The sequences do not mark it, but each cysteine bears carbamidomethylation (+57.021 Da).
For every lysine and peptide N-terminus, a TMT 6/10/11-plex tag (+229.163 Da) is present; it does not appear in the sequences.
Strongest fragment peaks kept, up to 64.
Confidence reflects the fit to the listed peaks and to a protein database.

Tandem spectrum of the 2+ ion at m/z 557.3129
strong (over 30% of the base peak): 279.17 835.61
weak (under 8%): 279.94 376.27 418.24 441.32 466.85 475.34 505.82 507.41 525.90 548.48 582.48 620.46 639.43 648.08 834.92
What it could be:
  FVYPVPY, low
Peak assignments:
| m/z | ion |
|---|---|
| 279.17 | y2 |
| 475.34 | y4 |
| 639.43 | b3 |
| 835.61 | b5 |

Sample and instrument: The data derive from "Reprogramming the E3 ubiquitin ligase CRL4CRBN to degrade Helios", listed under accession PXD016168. The material is from Homo sapiens. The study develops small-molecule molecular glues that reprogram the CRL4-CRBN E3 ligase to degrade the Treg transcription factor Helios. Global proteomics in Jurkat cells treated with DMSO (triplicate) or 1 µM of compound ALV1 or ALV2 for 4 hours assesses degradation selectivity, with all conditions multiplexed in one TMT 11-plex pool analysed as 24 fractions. Conditions of this sample: run type: fraction series; strain: Jurkat; material: cells; health: T-cell acute lymphoblastic leukemia cell line; time: 4 hours; tmt channels: vehicle (DMSO) x3, ALV1 1 µM, ALV2 1 µM; fraction: 22. Digestion of the proteins employed trypsin. Peptides were fragmented with CID and the spectra were recorded on Orbitrap Fusion Lumos. Fragment m/z values are accurate only to about 0.5.